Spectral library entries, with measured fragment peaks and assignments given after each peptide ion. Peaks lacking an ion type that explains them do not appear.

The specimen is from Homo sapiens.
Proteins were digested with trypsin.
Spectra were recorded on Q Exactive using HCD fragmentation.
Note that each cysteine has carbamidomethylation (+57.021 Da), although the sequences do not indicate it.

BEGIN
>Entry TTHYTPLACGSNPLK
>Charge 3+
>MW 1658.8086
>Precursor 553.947
      m/z    Height assignment
=============================
  129.103       640    y1-H2O
  130.086       401    y1-NH3
  133.043       457 imm(C(cam))
  136.076       612    imm(Y)
  147.113       660        y1
  183.149       541 int(PL-CO)
  211.144       247   int(PL)
  260.198       208        y2
  301.131       291   int(HY)
  340.162       377        b3
  342.162       282  b6-H2O²⁺
  351.168       267      b6²⁺
  357.250       999        y3
  503.229       471        b4
  586.264       401    b5-H2O
  604.272       527        b5
  615.350       712        y6
  701.331       200        b6
  775.383       395        y7
  846.414       357        y8
END
Confidence in the match: 99%

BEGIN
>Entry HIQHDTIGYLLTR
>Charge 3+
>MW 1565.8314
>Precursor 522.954
      m/z    Height assignment
=============================
  110.072       999    imm(H)
  136.076       363    imm(Y)
  158.093       120    y1-NH3
  175.120       382        y1
  221.091        78   int(GY)
  223.156       144        a2
  251.150       153        b2
  253.093        76   int(HD)
  258.638       168      b4²⁺
  276.167        70        y2
  316.152       571      b5²⁺
  334.176       124  int(IGY)
  357.670       203  b6-H2O²⁺
  361.199       256    b3-H2O
  366.675       222      b6²⁺
  372.225        69    y3-NH3
  379.210       116        b3
  389.252       152        y3
  502.336       169        y4
  665.401        99        y5
  722.421       580        y6
  835.505       101        y7
  936.553        71        y8
END
Confidence in the match: 99%

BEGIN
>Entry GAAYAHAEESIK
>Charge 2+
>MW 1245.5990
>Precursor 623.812
      m/z    Height assignment
=============================
   86.097       999  imm(L/I)
  101.072       532        a2
  110.072       892    imm(H)
  129.066       523        b2
  129.103       800    y1-H2O
  130.087       458    y1-NH3
  136.076       884    imm(Y)
  147.113       804        y1
  200.103       435        b3
  407.208       133      y7²⁺
  571.260       169        b6
  642.304       140        b7
  676.351       401        y6
  771.341       122        b8
  884.440       185        y8
END
Confidence in the match: 99%